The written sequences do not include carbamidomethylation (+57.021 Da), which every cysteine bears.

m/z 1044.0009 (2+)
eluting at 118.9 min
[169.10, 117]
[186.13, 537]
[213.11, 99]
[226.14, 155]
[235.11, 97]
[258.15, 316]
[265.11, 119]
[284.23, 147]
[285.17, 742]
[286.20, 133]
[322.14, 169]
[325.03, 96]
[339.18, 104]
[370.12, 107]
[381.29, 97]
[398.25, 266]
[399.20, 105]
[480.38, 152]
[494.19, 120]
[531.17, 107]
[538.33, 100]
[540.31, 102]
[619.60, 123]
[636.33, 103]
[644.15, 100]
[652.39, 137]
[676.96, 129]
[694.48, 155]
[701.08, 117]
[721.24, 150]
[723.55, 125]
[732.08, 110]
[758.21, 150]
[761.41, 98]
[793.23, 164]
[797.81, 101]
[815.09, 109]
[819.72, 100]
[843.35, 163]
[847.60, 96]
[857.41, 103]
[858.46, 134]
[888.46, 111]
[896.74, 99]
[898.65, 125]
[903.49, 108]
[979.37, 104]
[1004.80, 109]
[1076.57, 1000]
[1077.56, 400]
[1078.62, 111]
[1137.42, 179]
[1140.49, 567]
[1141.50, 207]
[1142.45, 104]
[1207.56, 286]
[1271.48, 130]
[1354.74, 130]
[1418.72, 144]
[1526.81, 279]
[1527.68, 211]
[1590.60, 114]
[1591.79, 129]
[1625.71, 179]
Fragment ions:
322.14 → y_2
494.19 → y_4
758.21 → y_6
857.41 → y_7
1140.49 → y_10
1271.48 → y_11
636.33 → y_11^2
1418.72 → y_12
1590.60 → y_14
186.13 → b_2
285.17 → b_3
398.25 → b_4
169.10 → b_2-NH3
381.29 → b_4-NH3
480.38 → b_5-NH3
652.39 → b_7-NH3
1141.50 → y_10 iso1
1591.79 → y_14 iso1
Leading candidate: ANVLVGDFMPSVVYTGDM(+15.99)R
Posterior probability: 0.99
Mods: oxidation on M18
Formula: C91H143N23O29S2
Precursor mass error: +0.4 ppm
Explained intensity: 35%
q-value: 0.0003
Protein: Fatty acid hydroperoxide lyase, chloroplastic (HPL, K4CF70)
Species: Solanum lycopersicum
Observed mass: 2085.987 Da
Order taken from the database: A1-N2, G6-D7, P10-V12, Y14-T15, G16-D17, M18-R19

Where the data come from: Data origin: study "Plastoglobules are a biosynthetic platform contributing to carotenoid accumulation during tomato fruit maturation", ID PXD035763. Sample origin: Solanum lycopersicum. The sample: strain: Micro-Tom; material: fruit plastoglobules. The peptides result from digestion with trypsin. Analysis was carried out on Orbitrap Exploris 480. Fragment masses are of low resolution, good to about 0.5 m/z.